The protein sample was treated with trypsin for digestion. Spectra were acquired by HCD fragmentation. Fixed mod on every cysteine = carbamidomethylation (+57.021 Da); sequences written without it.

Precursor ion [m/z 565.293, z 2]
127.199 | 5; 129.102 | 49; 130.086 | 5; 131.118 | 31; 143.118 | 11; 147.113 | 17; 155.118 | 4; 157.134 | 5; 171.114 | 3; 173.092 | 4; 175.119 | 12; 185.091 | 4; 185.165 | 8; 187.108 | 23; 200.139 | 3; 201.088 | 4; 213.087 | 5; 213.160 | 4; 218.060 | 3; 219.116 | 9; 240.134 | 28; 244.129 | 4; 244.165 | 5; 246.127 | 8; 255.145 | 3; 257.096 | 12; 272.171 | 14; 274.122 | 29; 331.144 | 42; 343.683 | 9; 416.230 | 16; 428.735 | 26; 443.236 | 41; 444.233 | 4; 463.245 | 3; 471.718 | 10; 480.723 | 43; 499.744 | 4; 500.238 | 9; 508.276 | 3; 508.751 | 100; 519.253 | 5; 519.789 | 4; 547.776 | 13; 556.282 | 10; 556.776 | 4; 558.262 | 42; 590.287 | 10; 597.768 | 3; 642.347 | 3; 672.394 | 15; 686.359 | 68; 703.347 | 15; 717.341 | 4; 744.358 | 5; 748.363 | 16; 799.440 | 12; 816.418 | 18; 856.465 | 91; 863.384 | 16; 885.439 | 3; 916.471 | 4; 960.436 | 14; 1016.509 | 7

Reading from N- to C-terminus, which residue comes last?
Arginine, written R.

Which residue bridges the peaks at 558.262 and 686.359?
Measured gap 128.097 versus residue mass 128.095: a match to lysine (K).

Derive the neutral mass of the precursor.
A neutral mass of 1128.571 Da follows from (m/z − 1.00728) × 2.

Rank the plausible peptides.
LCGIKDGNPR
Confidence: 0.99

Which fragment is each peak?
175.119 y1
272.171 y2
443.236 y4
558.262 y5
686.359 y6
343.683 y6^2+
799.440 y7
856.465 y8
428.735 y8^2+
508.751 y9^2+
274.122 b2
331.144 b3
255.145 y2-17
499.744 y9-18^2+
500.238 y9-17^2+
246.127 a2
556.282 prec-18^2+
556.776 prec-17^2+
143.118 internal GI-28
171.114 internal GI
218.060 internal CG
244.129 internal KD